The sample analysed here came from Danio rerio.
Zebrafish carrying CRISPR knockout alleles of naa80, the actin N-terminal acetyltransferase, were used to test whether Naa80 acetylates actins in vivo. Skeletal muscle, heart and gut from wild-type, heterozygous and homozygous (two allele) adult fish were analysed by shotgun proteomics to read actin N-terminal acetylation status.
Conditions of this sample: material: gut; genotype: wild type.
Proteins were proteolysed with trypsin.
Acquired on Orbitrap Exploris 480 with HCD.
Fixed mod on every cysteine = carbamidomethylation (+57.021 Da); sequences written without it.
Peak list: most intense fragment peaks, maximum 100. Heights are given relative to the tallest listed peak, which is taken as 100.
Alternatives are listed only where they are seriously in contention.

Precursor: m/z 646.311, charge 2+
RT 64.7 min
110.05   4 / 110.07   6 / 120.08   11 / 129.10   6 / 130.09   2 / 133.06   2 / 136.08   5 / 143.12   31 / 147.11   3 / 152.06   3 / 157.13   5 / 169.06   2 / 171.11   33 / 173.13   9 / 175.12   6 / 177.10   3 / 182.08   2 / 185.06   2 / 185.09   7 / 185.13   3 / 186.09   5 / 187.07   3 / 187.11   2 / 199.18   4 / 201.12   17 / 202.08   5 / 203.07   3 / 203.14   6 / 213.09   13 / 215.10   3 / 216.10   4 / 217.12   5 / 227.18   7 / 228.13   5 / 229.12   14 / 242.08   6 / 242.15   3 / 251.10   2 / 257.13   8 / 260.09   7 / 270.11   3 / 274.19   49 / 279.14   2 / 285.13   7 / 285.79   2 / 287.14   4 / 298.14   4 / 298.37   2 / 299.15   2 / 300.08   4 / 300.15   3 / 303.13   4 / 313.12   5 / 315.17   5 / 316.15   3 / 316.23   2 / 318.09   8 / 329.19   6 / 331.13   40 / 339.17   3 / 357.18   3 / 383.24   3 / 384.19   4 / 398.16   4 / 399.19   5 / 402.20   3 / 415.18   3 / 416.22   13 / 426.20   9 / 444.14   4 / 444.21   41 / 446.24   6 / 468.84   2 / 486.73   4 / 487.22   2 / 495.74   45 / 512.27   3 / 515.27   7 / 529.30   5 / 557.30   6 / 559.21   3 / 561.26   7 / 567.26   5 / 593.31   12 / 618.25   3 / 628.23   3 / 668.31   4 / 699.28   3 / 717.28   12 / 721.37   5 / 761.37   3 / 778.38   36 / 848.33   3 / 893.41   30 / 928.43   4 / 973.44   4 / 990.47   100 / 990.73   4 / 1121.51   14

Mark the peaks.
[(175.12, "y1 +R"), (274.19, "y2 +V"), (446.24, "y4 +GD"), (593.31, "y5 +F"), (721.37, "y6 +Q"), (778.38, "y7 +G"), (893.41, "y8 +D"), (990.47, "y9 +P"), (495.74, "y9(2+)"), (1121.51, "y10 +M"), (561.26, "y10(2+)"), (171.11, "b2 +AV"), (761.37, "y7-17"), (973.44, "y9-17"), (486.73, "y9-18(2+)"), (487.22, "y9-17(2+)"), (143.12, "a2"), (185.09, "PD-28 internal"), (186.09, "GQ internal"), (187.11, "DV-28 internal"), (213.09, "PD internal"), (215.10, "DV internal"), (270.11, "PDG internal"), (120.08, "imm(F)")]

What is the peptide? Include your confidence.
AVMPDGQFGDVR
Confidence: 99%
Alternative assignments: none close

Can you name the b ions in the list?
b2.

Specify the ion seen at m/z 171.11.
You are looking at b2 at m/z 171.11, which corresponds to the first 2 residues (AV), charge 1+.

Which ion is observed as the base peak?
The ion y9 gives the peak at m/z 990.47; it corresponds to the last 9 residues (PDGQFGDVR), charge 1+.